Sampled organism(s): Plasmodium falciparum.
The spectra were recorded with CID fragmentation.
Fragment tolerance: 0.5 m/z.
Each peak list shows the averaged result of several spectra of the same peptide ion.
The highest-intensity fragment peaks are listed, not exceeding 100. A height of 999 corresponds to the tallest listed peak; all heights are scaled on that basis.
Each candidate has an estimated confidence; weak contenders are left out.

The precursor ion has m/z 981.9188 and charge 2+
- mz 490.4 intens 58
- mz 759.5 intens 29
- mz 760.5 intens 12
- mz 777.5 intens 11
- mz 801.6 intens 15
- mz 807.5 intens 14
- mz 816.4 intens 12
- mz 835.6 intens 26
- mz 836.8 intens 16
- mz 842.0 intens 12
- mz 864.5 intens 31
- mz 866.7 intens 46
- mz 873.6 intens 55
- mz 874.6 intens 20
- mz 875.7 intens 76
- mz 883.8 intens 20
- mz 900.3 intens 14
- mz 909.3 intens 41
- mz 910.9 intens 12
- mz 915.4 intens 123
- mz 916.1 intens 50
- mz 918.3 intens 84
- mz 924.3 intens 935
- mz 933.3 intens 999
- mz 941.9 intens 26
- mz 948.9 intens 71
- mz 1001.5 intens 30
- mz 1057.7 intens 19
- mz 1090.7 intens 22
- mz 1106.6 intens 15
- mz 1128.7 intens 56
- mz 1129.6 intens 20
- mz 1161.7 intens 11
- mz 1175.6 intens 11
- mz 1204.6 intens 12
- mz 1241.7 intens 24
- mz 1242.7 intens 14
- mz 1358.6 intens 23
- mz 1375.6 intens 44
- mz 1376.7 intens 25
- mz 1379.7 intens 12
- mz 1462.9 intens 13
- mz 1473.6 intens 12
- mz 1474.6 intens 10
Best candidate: DTHEEFNKSSS[Phospho]MPFVK
Probability: 0.55
Next best: DTHEEFNKSS[Phospho]SMPFVK, probability 0.25; DTHEEFNKS[Phospho]SSMPFVK, probability 0.15
What each peak is (best match): 490.4 -> y4, 1090.7 -> y9, 924.3 -> y15++, 759.5 -> b6, 873.6 -> b7, 1001.5 -> b8, 909.3 -> b15++, 777.5 -> y7-H3PO4, 864.5 -> y8-H3PO4, 1106.6 -> y10-H3PO4, 915.4 -> y15-H2O++, 1375.6 -> b12-H3PO4, 933.3 -> parent-H3PO4++, 760.5 -> b6 M+1, 874.6 -> b7 M+1, 1376.7 -> b12-H3PO4 M+1